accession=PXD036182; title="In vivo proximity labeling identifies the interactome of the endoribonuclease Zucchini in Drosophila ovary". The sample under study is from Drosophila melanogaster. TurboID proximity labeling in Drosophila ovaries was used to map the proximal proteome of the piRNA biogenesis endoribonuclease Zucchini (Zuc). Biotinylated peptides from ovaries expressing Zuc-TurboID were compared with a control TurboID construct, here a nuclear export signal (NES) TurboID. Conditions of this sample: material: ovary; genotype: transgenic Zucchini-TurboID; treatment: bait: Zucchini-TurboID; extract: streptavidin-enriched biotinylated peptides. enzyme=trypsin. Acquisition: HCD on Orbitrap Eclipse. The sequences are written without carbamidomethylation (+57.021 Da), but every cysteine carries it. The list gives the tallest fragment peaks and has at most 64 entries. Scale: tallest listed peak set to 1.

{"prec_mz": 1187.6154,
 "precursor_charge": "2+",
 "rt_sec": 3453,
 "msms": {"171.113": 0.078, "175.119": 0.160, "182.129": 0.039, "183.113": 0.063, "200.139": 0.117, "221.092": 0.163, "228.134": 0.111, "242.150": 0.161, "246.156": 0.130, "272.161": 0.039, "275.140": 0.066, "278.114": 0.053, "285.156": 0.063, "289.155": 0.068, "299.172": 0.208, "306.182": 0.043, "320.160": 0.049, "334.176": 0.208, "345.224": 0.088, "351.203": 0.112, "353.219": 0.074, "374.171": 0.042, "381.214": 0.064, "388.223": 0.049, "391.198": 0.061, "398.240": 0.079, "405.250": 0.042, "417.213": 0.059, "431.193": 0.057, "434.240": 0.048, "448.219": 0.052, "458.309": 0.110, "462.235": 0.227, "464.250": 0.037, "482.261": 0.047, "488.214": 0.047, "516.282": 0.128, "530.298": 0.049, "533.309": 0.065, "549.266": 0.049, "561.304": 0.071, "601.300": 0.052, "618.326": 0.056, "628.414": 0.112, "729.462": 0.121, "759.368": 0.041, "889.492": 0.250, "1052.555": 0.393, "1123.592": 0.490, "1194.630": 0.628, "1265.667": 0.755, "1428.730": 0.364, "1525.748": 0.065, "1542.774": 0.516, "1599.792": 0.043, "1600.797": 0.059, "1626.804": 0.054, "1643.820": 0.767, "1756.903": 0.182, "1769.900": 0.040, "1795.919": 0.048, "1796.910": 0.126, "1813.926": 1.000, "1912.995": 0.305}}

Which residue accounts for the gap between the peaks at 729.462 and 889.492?
Measured gap 160.030 versus residue mass 160.031: a match to cysteine (C) with carbamidomethylation.

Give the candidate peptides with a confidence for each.
YGIQVGLTNYAAAYCTGLLVAR
Posterior probability: 99%

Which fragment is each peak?
ion	m/z
internal GI	171.11
y1	175.12
internal QV-28	200.14
b2	221.09
internal QV	228.13
internal IQ	242.15
y2	246.16
internal GLT	272.16
internal NY	278.11
internal QVG	285.16
internal GIQ	299.17
a3	306.18
b3	334.18
y3	345.22
internal GIQV	398.24
a4	434.24
y4	458.31
b4	462.24
a5	533.31
b5	561.30
b6-17	601.30
b6	618.33
y6	628.41
y7	729.46
y8	889.49
y9	1052.56
y10	1123.59
y11	1194.63
y12	1265.67
y13	1428.73
y14-17	1525.75
y14	1542.77
y15-17	1626.80
y15	1643.82
y16	1756.90
y17-18	1795.92
y17-17	1796.91
y17	1813.93
y18	1913.00

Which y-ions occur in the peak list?
y1, y2, y3, y4, y6, y7, y8, y9, y10, y11, y12, y13, y14, y15, y16, y17 and y18.